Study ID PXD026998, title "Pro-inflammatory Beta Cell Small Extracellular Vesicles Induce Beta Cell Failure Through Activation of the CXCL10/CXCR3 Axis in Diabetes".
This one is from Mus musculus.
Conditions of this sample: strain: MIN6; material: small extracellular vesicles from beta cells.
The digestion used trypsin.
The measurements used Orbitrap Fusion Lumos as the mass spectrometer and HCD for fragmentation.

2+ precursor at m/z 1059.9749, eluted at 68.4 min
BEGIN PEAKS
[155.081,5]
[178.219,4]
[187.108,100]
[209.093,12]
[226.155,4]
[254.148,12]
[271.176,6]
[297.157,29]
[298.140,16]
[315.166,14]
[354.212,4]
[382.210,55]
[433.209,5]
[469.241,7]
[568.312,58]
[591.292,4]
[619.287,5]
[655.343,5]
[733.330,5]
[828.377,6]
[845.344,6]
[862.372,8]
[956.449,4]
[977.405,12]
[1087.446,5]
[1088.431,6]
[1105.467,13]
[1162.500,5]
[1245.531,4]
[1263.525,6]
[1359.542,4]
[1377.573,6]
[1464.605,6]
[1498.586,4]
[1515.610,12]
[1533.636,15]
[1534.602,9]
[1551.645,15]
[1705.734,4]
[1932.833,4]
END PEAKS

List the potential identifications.
  VGFEWNEDGAGTNSSPGVQPA, probability 99%

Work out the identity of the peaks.
187.108 is y2; 315.166 is y3; 568.312 is y6; 655.343 is y7; 433.209 is b4; 619.287 is b5; 733.330 is b6; 862.372 is b7; 977.405 is b8; 1105.467 is b10; 1162.500 is b11; 1263.525 is b12; 1377.573 is b13; 1464.605 is b14; 1551.645 is b15; 1705.734 is b17; 1932.833 is b19; 297.157 is y3-H2O; 298.140 is y3-NH3; 845.344 is b7-NH3; 1087.446 is b10-H2O; 1088.431 is b10-NH3; 1245.531 is b12-H2O; 1359.542 is b13-H2O; 1533.636 is b15-H2O; 1534.602 is b15-NH3; 591.292 is a5; 155.081 is internal-PG; 254.148 is internal-PGV; 382.210 is internal-PGVQ

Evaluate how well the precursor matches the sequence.
The calculated value is m/z 1059.9718, and the resulting error is +2.9 ppm.

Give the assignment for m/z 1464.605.
m/z 1464.605 represents b14, namely the first 14 residues (VGFEWNEDGAGTNS), charge 1+.

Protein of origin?
Pigment epithelium-derived factor (SERPINF1, Q95121, Bos taurus), residues 358 to 378.

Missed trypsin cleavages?
There are none.